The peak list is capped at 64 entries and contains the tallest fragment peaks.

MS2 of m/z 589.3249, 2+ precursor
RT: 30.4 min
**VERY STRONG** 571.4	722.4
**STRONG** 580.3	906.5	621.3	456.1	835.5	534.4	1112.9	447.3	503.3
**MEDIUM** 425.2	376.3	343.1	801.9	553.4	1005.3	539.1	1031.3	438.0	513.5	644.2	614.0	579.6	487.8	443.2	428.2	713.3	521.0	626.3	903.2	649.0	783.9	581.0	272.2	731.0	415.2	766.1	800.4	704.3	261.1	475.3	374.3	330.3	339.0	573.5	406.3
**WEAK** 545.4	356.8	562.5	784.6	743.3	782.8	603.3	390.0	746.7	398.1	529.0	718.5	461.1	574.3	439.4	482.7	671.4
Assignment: TAVAITSSATQK (0.99)
Modified residues: none
Monoisotopic mass: 1176.6350 Da
Mass error: +0.2 ppm
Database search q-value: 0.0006
Protein's organism: Nephila pilipes
Residues the ladder does not order: T1-A2, T10-Q11
Ion assignments: b3 (272.2); b4 (343.1); y3 (376.3); a5 (428.2); y4 (447.3); b5 (456.1); y10 2+ (503.3); y5 (534.4); y11 2+ or b6-H2O (539.1); precursor-H2O 2+ (580.3); y6-H2O (603.3); y6 (621.3); b7-H2O (626.3); b7 (644.2); y7-H2O (704.3); b8-H2O (713.3); y7 (722.4); b9-H2O (784.6); y8 (835.5); y9 (906.5); y10 (1005.3); b11 (1031.3)

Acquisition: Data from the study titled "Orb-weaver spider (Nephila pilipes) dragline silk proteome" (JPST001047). The sample was sourced from Nephila pilipes. The sample: material: dragline silk. Digest: trypsin. The mass spectrometer was LTQ Orbitrap. Fragment m/z values are accurate only to about 0.5.